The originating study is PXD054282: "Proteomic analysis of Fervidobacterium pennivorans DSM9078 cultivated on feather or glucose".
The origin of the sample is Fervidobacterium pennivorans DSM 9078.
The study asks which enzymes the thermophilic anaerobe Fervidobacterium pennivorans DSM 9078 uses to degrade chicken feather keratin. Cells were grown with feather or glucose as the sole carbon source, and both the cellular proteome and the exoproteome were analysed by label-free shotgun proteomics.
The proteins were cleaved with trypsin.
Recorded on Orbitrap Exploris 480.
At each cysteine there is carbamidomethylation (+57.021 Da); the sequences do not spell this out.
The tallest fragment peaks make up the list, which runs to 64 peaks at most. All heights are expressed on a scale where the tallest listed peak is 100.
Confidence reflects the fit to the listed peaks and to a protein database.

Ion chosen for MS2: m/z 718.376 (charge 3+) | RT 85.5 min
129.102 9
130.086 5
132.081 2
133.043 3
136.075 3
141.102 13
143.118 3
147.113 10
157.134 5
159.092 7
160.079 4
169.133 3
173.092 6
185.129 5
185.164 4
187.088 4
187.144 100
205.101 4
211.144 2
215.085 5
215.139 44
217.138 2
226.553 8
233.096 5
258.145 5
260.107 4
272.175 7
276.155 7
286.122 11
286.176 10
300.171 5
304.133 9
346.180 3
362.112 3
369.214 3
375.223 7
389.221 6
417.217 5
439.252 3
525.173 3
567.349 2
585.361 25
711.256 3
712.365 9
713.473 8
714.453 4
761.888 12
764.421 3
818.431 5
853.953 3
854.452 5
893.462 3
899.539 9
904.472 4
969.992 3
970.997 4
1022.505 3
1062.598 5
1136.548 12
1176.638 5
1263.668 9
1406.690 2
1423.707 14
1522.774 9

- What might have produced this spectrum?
  TLMTAIVCSNYWKPIVEK
Estimated confidence: 99%

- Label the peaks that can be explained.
  129.102 y1-H2O, 130.086 y1-NH3, 133.043 immonium C(cam), 136.075 immonium Y, 147.113 y1, 157.134 int. AI-CO, 159.092 immonium W, 173.092 int. TA, 185.129 int. AI, 187.144 a2, 205.101 int. MT-CO, 211.144 int. PI, 215.085 int. MT-H2O, 215.139 b2, 233.096 int. MT, 258.145 y2-H2O, 260.107 int. VC, 276.155 y2, 286.122 int. MTA-H2O, 286.176 int. TAI, 304.133 int. MTA, 346.180 b3, 362.112 int. CSN, 375.223 y3, 417.217 int. LMTA, 439.252 int. PIVE, 525.173 int. CSNY, 567.349 y5-H2O, 585.361 y5, 712.365 y11(2+), 761.888 y12(2+), 818.431 y13(2+), 853.953 y14(2+), 854.452 y14(2+) iso1, 899.539 y7, 904.472 y15(2+), 969.992 y16(2+), 1062.598 y8, 1176.638 y9, 1263.668 y10, 1406.690 y11-NH3, 1423.707 y11, 1522.774 y12

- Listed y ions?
  y1, y2, y3, y5, y7, y8, y9, y10, y11, y12, y13, y14, y15 and y16.

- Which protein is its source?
  ABC-type dipeptide transport system, periplasmic component (Ferpe_1462, H9UDD8), residues 157 to 174.

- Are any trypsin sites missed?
  It has none.

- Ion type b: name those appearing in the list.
  b2 and b3.